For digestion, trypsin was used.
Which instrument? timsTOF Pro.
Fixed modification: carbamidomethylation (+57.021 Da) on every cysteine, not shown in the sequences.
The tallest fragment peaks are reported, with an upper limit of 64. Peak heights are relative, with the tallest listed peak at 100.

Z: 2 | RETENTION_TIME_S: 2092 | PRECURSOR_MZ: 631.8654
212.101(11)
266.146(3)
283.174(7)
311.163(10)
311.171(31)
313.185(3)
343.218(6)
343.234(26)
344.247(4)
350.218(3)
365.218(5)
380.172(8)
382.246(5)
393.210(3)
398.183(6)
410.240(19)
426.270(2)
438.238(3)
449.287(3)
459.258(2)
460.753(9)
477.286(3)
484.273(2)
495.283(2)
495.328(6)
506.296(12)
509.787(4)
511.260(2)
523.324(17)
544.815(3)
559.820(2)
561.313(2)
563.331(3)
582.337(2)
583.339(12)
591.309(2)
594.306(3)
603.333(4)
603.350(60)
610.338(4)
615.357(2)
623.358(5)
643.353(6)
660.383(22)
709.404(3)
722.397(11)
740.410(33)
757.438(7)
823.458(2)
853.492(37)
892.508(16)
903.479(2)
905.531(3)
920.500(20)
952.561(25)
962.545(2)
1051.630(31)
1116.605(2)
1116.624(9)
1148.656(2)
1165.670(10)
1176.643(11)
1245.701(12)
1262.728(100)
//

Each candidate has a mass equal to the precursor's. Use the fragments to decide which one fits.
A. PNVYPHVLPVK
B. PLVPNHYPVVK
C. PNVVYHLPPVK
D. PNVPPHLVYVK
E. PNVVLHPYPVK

Answer: E
Matches among the b and y ions: 10 for A, 3 for B, 13 for C, 7 for D and 18 for E.

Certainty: high
Labelled peaks:
ion	m/z
b(2)	212.10
a(3)	283.17
b(3)	311.17
internal-NVV	313.19
y(3)	343.23
internal-VLH	350.22
a(4)	382.25
b(4)-NH3	393.21
internal-HPY	398.18
b(4)	410.24
internal-NVVL	426.27
internal-VVLH	449.29
b(8)++	460.75
a(5)	495.33
y(4)	506.30
b(5)	523.32
y(10)++	583.34
y(5)	603.35
precursor-NH3++	623.36
b(6)-NH3	643.35
b(6)	660.38
y(6)	740.41
b(7)	757.44
y(7)	853.49
a(8)	892.51
b(8)-NH3	903.48
b(8)	920.50
y(8)	952.56
y(9)	1051.63
b(10)	1116.62
y(10)-NH3	1148.66
y(10)	1165.67
precursor	1262.73